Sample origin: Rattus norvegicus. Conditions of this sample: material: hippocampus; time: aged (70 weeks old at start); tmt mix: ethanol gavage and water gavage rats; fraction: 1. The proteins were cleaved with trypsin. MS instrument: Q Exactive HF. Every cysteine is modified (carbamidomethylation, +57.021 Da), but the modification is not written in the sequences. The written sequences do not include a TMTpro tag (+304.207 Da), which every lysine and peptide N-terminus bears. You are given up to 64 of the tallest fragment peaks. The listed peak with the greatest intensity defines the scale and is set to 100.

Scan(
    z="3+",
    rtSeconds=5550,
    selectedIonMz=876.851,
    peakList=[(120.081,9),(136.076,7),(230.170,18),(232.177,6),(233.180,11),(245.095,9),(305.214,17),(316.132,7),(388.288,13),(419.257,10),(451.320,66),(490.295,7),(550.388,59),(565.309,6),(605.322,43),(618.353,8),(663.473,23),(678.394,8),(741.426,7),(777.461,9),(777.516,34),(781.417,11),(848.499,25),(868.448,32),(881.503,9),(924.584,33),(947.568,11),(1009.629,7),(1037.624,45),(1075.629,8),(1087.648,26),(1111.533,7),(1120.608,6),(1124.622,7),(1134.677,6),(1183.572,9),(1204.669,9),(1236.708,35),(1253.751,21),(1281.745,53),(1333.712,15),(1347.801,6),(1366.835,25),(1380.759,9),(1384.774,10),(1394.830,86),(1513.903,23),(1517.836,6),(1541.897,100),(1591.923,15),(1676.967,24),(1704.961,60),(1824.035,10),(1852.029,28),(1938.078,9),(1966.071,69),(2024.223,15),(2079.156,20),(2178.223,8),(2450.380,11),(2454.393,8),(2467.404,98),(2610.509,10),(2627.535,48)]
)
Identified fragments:
1541.897  b8
1394.830  b7
1966.071  b11
451.320  y1
1704.961  b9
550.388  y2
1281.745  b6
1037.624  b4
605.322  b3
777.516  y4
924.584  y5
1852.029  b10
1087.648  y6
1366.835  a7
1676.967  a9
1513.903  a8
663.473  y3
1253.751  a6
2079.156  b12
305.214  cleaved tag
2024.223  y11
1591.923  y10
1824.035  a10
419.257  b1
120.081  imm. F
1938.078  a11
2178.223  b13
136.076  imm. Y
1009.629  a4
490.295  b2
1134.677  b5
1347.801  y8
Sequences that fit: {"NADKPFLFYFNIVK": 0.99}
Modified residues: only the fixed ones
Intensity explained: 66%
Measured neutral mass: 2627.531 Da
Order not shown by the fragments: none